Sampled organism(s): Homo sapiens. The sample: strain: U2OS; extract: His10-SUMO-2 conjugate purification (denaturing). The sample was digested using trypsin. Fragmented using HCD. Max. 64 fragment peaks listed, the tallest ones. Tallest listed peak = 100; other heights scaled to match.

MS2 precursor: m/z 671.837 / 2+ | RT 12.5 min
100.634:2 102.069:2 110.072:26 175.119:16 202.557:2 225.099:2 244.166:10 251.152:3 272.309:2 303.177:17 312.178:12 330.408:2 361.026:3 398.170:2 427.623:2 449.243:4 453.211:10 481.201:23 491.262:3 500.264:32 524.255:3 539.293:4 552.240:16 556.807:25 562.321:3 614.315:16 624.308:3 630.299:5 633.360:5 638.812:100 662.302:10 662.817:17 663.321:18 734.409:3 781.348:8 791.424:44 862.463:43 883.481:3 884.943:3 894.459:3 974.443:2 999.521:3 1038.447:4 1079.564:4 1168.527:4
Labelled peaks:
y1 175.119
y2 312.178
y3 449.243
y4 562.321
y5 633.360
y6 734.409
y7 791.424
y8 862.463
y9 999.521
y9(2+) 500.264
y10(2+) 556.807
y11(2+) 614.315
b4 481.201
b5 552.240
b8 781.348
y9-18(2+) 491.262
a4 453.211
p-18(2+) 662.817
p-17(2+) 663.321
LH internal 251.152
immonium H 110.072
Proposed sequence: DDLHAGTALHHR [99%]
Chemical formula: C56H87N21O18
Matched intensity: 63%
Bonds covered: 11 of 11
Protein's organism: Homo sapiens
Measured neutral mass: 1341.659 Da
Order not shown by the fragments: none